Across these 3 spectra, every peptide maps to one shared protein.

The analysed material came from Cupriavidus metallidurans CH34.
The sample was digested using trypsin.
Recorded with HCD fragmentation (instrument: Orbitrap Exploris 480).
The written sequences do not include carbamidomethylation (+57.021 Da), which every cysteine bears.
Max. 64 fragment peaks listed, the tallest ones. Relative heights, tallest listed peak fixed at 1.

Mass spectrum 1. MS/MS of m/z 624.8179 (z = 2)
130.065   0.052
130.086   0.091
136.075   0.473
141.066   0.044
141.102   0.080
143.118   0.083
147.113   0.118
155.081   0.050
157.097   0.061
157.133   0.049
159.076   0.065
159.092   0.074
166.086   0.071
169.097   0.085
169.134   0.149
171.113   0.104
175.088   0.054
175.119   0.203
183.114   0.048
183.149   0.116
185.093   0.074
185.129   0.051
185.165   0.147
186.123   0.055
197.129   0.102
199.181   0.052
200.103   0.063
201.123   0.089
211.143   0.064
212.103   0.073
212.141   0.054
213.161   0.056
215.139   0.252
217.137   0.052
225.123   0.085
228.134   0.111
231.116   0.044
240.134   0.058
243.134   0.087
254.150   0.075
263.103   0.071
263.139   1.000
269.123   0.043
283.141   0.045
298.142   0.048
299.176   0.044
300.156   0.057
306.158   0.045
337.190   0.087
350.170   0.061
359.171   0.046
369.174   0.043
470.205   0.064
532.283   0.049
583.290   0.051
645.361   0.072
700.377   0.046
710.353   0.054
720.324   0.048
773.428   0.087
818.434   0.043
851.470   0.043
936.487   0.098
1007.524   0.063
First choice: ELGMGIVQASPF (confidence 99%)
Peaks accounted for:
y2: 263.139
a2: 215.139
b2: 243.134
b2-H2O: 225.123
y1: 166.086
b5-H2O: 470.205
y3: 350.170
b3: 300.156
b6-H2O: 583.290
b7: 700.377
y8: 818.434

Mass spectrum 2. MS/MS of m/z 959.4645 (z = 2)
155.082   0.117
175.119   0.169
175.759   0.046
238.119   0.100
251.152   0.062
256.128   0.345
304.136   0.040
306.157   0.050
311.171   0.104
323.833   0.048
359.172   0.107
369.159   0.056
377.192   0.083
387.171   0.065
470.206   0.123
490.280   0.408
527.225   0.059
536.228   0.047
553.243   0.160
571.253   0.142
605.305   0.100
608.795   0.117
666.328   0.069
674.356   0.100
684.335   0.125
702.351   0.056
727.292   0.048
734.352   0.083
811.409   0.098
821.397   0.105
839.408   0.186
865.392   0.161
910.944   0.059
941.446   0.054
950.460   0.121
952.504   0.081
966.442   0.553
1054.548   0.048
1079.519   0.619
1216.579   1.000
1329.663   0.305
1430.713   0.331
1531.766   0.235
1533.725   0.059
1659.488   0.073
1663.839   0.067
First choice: PGTMTTLHLTMEDLAMR (confidence 99%)
Peaks accounted for:
y10: 1216.579
y9: 1079.519
y8: 966.442
y4: 490.280
b3: 256.128
y12: 1430.713
y11: 1329.663
y13: 1531.766
b8: 839.408
y1: 175.119
y7: 865.392
b6-H2O: 571.253
b7-H2O: 684.335
b5-H2O: 470.206
precursor-H2O++: 950.460
y10++: 608.795
b2: 155.082
a4: 359.172
b8-H2O: 821.397
a7: 674.356
y5: 605.305
b3-H2O: 238.119
a8: 811.409
y6: 734.352
y3: 377.192
b9: 952.504
b4: 387.171
int. LH: 251.152
y16++: 910.944
b4-H2O: 369.159
b7: 702.351
y2: 306.157

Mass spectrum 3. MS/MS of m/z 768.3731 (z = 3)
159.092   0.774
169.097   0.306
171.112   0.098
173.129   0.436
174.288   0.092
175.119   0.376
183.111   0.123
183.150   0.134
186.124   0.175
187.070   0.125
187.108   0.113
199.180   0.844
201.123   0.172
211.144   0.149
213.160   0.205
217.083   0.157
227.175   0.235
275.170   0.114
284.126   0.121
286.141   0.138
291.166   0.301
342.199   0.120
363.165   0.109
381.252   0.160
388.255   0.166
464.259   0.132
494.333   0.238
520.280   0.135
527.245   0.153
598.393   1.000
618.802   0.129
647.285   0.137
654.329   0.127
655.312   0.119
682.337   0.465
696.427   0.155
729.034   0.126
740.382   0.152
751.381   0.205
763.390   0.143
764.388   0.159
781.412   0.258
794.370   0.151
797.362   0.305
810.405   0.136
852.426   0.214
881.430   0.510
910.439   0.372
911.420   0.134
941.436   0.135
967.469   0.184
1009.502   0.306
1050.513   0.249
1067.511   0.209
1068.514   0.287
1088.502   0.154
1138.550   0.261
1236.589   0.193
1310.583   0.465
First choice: LGGHVMSVADTPAWAQYVESGK (confidence 99%)
Peaks accounted for:
immonium W: 159.092
y8: 881.430
b7: 682.337
y3: 291.166
b11: 1068.514
y10: 1138.550
b8: 781.412
b20++: 1050.513
b9: 852.426
y9: 1067.511
b13: 1236.589
b10: 967.469
y2-H2O: 186.124
b8-H2O: 763.390
int. VAD: 286.141
y7: 810.405
y17-H2O++: 911.420
b5: 464.259
b13++: 618.802
y2-NH3: 187.108
int. AQY: 363.165
b2: 171.112

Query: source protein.
Extra-cytoplasmic Solute Receptor (bug, Q1LMA5).

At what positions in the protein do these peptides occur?
PGTMTTLHLTMEDLAMR (163-179), LGGHVMSVADTPAWAQYVESGK (200-221), ELGMGIVQASPF (244-255).

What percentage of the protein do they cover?
Coverage: 51 of 327 residues, 16%.